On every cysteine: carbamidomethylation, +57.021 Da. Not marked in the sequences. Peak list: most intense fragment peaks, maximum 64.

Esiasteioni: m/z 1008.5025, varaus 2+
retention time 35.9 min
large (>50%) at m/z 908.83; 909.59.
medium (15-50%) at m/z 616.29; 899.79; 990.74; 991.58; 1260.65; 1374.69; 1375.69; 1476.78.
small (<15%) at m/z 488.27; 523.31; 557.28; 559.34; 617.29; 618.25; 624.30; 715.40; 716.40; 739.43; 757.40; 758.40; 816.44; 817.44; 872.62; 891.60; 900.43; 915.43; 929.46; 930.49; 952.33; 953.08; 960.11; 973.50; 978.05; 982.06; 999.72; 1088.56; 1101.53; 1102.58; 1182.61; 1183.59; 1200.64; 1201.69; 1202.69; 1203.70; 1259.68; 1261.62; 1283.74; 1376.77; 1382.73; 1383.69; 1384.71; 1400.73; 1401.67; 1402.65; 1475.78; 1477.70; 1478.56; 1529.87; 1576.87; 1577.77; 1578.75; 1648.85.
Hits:
#1 ISPAATTN[Deamidated]GTGDITVGAGAGAGR, 0.98
Chemical formula: C82H138N26O33
Monoisotopic mass: 2014.9920 Da
Precursor mass error: -0.8 ppm
Matched intensity: 52%
Backbone bonds with an ion: 13 of 22
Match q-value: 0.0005
Protein: Uncharacterized protein (CHLRE_17g720450v5, A0A2K3CQA7)
Position in protein: 962-984
Organism: Chlamydomonas reinhardtii
Precursor neutral mass: 2014.990 Da
Residues the ladder does not order: I1-S2, P3-A5, G11-D12, G18-R23
Peak annotations: y6 (488.27), b6-H2O (523.31), y7 (559.34), y8 (616.29), y8 isotope (617.29), b7-H2O (624.30), y9 (715.40), y9 isotope (716.40), b8-H2O (739.43), b8 (757.40), y10 (816.44), y21 2+ (908.83), b10 (915.43), y11 (929.46), y11 isotope (930.49), y13 (1101.53), y13 isotope (1102.58), b13-H2O (1182.61), b13-NH3 (1183.59), b13 (1200.64), y14 (1202.69), y14 isotope (1203.70), y15 (1259.68), b14-H2O (1283.74), y16 (1374.69), b15-H2O (1382.73), b15-NH3 (1383.69), b15-NH3 isotope (1384.71), b15 (1400.73), y17 (1475.78), y18 (1576.87)

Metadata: Species sampled: Chlamydomonas reinhardtii. Recorded for this sample: run type: fraction series; material: whole cells; fraction: 50. For digestion, trypsin was used. The data were collected using CID fragmentation. The fragment scans are low resolution (about ±0.5 m/z).